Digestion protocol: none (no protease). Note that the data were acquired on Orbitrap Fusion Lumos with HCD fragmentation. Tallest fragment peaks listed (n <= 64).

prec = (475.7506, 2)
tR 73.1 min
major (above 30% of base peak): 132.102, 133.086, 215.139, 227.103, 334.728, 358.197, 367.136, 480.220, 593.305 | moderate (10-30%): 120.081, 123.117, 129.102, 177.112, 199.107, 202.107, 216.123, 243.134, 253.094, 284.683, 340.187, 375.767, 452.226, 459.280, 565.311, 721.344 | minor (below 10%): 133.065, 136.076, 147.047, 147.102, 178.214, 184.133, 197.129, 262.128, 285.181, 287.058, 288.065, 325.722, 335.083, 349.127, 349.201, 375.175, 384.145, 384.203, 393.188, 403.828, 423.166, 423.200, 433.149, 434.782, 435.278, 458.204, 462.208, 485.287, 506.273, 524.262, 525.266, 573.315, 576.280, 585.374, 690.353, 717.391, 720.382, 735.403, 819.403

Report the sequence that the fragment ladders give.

Since the precursor at m/z 475.7506 has charge 2+, its neutral mass is 949.487 Da.

We read the b series from the N-terminus, starting from a proton (1.007):
b2 253.094: +252.087 = perhaps D + H (order unknown)
b3 367.136: +114.042 = N
b4 480.220: +113.084 = L/I
b5 593.305: +113.085 = L/I
b6 690.353: +97.048 = P
b7 819.403: +129.050 = E
Spacing between the final b ion and MH+ minus water: 113.08 = L/I

Reading, N- to C-terminus: {252.087}NLLPEL (unresolved stretches are given as masses). L is written for L/I.

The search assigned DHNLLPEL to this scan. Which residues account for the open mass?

The gap of 252.087 is DH, calculated 252.086.
The whole peptide comes to 949.487 Da, against 949.487 measured.

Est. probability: 0.99
Peak annotations: y_1 at 132.102; y_3 at 358.197; b_2 at 253.094; b_3 at 367.136; b_4 at 480.220; b_5 at 593.305; b_6 at 690.353; b_7 at 819.403; y_2-18 at 243.134; y_3-18 at 340.187; b_3-18 at 349.127; b_4-18 at 462.208; b_5-17 at 576.280; a_4 at 452.226; a_5 at 565.311; int(PE-28) at 199.107; int(PE) at 227.103